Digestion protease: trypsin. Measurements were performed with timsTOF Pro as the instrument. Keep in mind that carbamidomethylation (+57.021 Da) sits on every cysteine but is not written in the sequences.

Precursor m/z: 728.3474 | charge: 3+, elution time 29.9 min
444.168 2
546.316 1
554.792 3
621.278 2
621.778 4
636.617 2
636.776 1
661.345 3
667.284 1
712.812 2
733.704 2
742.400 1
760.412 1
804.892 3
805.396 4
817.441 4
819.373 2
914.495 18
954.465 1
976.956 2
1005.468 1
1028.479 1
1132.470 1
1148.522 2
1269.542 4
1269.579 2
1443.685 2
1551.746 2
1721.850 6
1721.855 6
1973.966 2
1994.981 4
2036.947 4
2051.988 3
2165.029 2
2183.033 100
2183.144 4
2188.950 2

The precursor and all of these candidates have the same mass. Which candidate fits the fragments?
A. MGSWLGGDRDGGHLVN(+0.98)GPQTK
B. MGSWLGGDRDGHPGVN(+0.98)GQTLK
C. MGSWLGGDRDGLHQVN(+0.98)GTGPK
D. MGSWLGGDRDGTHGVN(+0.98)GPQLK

B
b and y ions matched to peaks: 9 for A, 16 for B, 10 for C and 9 for D.

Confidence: 0.98
Identified fragments: precursor (2183.033) | y9 (914.495) | y17 (1721.855) | y19 (1994.981) | b12 (1269.542) | b20 (2036.947) | y16^2 iso1 (805.396) | y8 (817.441) | y20 (2051.988) | y16^2 (804.892) | y6 (661.345) | y11^2 (554.792) | y15 (1551.746) | b4-H2O (444.168) | b16^2 (819.373) | y18^2 (954.465) | y7 (760.412) | y7-H2O (742.400) | b11 (1132.470) | y5 (546.316)